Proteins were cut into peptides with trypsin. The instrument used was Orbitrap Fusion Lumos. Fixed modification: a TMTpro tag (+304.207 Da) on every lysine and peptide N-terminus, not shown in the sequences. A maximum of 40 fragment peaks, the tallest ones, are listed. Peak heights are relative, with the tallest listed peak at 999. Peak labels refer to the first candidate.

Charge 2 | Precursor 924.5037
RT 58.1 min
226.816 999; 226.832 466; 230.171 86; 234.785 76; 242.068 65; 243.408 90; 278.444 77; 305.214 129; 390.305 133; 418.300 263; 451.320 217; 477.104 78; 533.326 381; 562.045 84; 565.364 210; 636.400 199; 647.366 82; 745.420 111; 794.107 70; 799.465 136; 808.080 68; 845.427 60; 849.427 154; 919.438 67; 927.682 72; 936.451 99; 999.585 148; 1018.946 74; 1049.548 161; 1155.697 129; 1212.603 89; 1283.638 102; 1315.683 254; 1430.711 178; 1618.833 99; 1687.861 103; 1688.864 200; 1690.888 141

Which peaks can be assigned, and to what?
305.214: cleaved tag, 390.305: a1, 418.300: b1, 451.320: y1, 533.326: b2, 565.364: y2, 636.400: y3, 647.366: b3, 799.465: y4, 849.427: b5, 919.438: b6-NH3, 936.451: b6, 999.585: y6, 1049.548: b7, 1212.603: b8, 1283.638: b9, 1315.683: y9, 1430.711: y10

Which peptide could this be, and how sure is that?
#1 IN(+0.98)NSDSLYANK, probability 99%

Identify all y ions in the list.
y1, y2, y3, y4, y6, y9 and y10.

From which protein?
fructose-bisphosphate aldolase (fba, Q6MKP8), residues 103 to 113.

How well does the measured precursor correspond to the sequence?
That is an error of +0.4 ppm, since the calculated m/z is 924.5034.